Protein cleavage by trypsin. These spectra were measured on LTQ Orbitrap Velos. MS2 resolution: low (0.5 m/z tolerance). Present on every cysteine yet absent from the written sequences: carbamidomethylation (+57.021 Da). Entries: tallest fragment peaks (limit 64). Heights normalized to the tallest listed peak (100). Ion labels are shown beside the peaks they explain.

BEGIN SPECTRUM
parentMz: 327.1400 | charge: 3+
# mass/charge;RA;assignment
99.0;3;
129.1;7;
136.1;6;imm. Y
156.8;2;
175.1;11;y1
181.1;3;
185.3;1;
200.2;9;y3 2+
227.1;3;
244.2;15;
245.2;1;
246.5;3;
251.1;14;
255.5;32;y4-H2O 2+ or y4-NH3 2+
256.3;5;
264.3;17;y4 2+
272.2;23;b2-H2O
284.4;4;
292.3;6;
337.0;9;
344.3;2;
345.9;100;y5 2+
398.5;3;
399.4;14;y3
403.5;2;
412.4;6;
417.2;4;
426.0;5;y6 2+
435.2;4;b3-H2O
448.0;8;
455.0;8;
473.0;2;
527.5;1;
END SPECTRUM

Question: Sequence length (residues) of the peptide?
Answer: 7 amino acid residues.

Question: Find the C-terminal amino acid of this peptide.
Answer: R (arginine).

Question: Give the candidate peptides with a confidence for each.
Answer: {"ECYQSHR": "99%"}